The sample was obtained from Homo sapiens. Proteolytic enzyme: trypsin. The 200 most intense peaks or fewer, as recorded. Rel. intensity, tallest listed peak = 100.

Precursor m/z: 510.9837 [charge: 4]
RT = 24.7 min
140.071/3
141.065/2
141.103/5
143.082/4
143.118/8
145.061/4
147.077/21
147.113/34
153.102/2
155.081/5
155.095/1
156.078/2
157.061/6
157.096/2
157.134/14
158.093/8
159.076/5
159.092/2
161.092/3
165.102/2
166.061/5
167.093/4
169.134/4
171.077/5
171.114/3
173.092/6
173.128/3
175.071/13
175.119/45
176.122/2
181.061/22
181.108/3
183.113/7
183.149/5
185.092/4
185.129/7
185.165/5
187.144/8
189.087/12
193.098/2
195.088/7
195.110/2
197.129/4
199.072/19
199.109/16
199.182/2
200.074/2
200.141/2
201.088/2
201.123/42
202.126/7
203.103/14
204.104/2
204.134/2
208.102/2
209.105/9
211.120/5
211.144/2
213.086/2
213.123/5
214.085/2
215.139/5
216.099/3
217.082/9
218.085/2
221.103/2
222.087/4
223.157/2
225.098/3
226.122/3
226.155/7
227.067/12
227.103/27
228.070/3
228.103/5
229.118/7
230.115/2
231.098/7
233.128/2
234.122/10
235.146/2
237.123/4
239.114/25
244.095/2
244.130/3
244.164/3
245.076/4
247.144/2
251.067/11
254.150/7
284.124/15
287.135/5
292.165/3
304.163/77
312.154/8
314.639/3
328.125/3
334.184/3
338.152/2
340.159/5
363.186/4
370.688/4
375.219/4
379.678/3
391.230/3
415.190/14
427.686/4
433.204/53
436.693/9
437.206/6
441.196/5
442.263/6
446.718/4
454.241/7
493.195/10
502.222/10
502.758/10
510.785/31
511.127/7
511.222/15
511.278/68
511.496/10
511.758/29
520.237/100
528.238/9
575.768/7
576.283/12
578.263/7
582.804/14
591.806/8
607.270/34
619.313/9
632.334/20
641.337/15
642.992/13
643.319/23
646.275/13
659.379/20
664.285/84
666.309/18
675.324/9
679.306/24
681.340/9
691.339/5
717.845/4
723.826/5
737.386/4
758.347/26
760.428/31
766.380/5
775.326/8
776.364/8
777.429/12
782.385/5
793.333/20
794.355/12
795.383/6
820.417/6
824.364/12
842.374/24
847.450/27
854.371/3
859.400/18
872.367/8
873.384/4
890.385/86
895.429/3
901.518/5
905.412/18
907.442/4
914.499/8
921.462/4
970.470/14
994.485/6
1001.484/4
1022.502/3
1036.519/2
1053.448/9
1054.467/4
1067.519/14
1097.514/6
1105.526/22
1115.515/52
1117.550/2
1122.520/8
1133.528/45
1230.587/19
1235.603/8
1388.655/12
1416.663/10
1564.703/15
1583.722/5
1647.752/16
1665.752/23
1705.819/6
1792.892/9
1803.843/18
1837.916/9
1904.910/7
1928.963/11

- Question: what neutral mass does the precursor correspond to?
  The calculation (m/z − 1.00728) × 4 returns 2039.906 Da.

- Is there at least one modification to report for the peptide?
  No modifications to list.

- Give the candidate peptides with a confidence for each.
  EDITHTYKYPEGSSEER
Chance of being right: 99%

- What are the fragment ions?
  175.119: y1; 304.163: y2; 433.204: y3; 520.237: y4; 607.270: y5; 664.285: y6; 793.333: y7; 890.385: y8; 1053.448: y9; 528.238: y13³⁺; 245.076: b2; 158.093: y1-NH3; 287.135: y2-NH3; 415.190: y3-H2O; 208.102: y3-H2O²⁺; 502.222: y4-H2O; 646.275: y6-H2O; 775.326: y7-H2O; 872.367: y8-H2O; 436.693: y8-H2O²⁺; 1564.703: y13-H2O; 1665.752: y14-H2O; 227.067: b2-H2O; 441.196: b4-H2O; 578.263: b5-H2O; 679.306: b6-H2O; 340.159: b6-H2O²⁺; 970.470: b8-H2O; 1133.528: b9-H2O; 1230.587: b10-H2O; 217.082: a2; 145.061: int. GS; 147.077: int. SS-CO; 157.061: int. SS-H2O; 175.071: int. SS; 187.144: int. IT-CO; 197.129: int. IT-H2O; 199.109: int. PE-CO; 201.123: int. DI-CO; 211.120: int. TH-CO; 215.139: int. IT; 221.103: int. TH-H2O; 227.103: int. PE; 229.118: int. DI; 239.114: int. TH; 284.124: int. PEG; 292.165: int. YK; 176.122: y1+i; 202.126: int. DI-CO+i; 218.085: a2+i; 228.070: b2-H2O+i

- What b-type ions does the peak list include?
  b2.